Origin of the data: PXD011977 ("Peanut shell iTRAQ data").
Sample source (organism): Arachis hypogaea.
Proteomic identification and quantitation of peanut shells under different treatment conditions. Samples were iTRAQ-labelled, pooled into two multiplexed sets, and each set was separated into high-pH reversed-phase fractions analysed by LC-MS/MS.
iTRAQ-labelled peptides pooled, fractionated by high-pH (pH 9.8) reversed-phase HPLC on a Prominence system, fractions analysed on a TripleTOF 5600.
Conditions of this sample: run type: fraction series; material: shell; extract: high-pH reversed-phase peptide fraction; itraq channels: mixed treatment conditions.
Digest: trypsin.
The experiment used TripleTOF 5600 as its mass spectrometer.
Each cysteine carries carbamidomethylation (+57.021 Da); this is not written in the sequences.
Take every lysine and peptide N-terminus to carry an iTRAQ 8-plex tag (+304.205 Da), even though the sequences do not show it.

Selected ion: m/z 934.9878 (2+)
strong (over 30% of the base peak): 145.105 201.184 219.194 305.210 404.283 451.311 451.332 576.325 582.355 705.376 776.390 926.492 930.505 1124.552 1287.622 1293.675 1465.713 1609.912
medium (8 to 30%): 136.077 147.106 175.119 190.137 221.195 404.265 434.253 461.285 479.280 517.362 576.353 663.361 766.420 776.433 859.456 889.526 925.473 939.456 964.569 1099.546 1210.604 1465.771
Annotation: 451.311 (y1), 582.355 (y2), 859.456 (y4), 930.505 (y5), 1465.713 (y10), 404.283 (b1), 576.325 (b3), 705.376 (b4), 939.456 (b6), 1124.552 (b8), 1287.622 (b9), 926.492 (parent-NH3++), 136.077 (imm Y), 305.210 (whole tag)
Assignment: VGDEAYANYMK (confidence 0.99)
PTMs: only the fixed ones
Precursor error: +0.6 ppm
Intensity explained: 42%
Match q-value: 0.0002
Species: Arachis hypogaea
Neutral mass: 1867.961 Da